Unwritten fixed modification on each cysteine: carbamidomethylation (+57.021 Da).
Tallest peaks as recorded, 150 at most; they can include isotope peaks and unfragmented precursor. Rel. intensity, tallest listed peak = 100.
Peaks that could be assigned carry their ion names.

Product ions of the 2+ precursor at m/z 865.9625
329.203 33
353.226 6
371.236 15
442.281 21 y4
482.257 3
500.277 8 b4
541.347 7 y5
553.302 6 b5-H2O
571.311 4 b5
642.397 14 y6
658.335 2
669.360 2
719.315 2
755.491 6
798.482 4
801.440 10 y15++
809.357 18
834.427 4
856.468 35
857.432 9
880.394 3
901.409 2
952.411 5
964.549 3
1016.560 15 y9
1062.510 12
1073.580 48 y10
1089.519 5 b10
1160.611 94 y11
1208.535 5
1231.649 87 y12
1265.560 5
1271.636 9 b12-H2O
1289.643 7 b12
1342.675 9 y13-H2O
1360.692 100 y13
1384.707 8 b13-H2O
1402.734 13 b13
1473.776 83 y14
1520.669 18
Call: EKLEASGCTLTVLPGR 99%
Chemical formula: C73H127N21O25S
Calculated monoisotopic mass: 1729.9033 Da
Cleavages seen: 11 of 15
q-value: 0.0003
Residues whose order the peaks leave open: C8-L10, P14-R16

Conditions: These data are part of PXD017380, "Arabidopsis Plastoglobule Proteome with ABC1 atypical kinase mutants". Sample: Arabidopsis thaliana. Sample details: strain: Col-0; time: 2.5 weeks growth; medium: soil, 16 hour photoperiod. Proteins were subjected to digestion with trypsin. Analysis was carried out on Q Exactive.